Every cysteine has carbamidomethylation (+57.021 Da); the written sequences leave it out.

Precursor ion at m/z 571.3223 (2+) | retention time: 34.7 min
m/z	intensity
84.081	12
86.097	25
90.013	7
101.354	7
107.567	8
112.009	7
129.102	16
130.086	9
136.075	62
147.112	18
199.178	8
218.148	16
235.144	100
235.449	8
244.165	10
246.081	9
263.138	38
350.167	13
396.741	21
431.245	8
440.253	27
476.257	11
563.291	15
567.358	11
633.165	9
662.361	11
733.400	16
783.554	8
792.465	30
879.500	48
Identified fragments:
- a2, 235.144
- immonium Y, 136.075
- y8, 879.500
- b2, 263.138
- y7, 792.465
- y8²⁺, 440.253
- immonium L/I, 86.097
- y7²⁺, 396.741
- y1, 147.112
- y1-H2O, 129.102
- y2, 218.148
- b3, 350.167
- immonium K-NH3, 84.081
- y5, 567.358
- internal PQHI, 476.257
- y1-NH3, 130.086
- y8-H2O²⁺, 431.245
Candidate: YVSPQHIVAK
Probability: 0.99
Modifications: none
Chemical formula: C53H84N14O14
Precursor error: +0.8 ppm
Share of listed intensity explained: 79%
Cleavages seen: 5 of 9
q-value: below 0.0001
Observed mass: 1140.630 Da
Residues whose order the peaks leave open: Y1-V2, P4-Q5, H6-V8

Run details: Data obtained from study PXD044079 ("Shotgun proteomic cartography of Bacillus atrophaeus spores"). The sample originates from Bacillus atrophaeus ATCC 9372. Experimental condition: strain: ATCC 9372; material: spores; extract: SDS-PAGE single band, trypsin digest. The protease used was trypsin. Tandem mass spectra were obtained on Q Exactive HF.